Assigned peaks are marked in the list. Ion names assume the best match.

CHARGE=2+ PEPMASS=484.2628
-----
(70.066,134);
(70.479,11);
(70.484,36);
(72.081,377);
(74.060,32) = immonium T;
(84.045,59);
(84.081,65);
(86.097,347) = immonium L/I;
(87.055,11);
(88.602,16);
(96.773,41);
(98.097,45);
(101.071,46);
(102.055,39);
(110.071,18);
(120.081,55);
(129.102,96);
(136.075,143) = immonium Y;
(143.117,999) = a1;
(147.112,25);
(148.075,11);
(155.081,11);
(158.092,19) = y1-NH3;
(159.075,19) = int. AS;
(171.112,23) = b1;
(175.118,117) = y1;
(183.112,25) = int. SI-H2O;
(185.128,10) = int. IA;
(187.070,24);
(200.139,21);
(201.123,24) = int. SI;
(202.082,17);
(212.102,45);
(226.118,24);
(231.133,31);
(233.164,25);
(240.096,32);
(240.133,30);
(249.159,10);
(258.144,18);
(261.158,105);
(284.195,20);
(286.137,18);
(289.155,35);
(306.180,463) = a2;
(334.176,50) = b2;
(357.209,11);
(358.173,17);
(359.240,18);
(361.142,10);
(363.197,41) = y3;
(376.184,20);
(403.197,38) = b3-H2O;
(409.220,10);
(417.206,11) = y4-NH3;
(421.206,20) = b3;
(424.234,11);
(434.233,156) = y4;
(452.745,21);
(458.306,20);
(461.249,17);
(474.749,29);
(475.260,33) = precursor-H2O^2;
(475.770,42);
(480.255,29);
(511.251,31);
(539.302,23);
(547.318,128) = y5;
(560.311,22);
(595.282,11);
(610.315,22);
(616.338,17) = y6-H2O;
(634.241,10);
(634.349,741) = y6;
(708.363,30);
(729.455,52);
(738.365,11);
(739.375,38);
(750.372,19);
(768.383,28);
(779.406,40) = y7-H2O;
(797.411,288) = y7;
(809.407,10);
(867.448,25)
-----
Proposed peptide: (cam)-LYSIASTR (prob. 0.85); something unlisted (prob. 0.15)
Chemical formula: C42H70N12O14; Precursor error: -2.5 ppm; Intensity explained: 64%; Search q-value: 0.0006; Residues whose order the peaks leave open: S6-T7

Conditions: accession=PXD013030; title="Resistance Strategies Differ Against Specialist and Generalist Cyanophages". Conditions of this sample: organism: Synechococcus; treatment: cyanophage infection. Cleaved with trypsin. Measured on Q Exactive (HCD).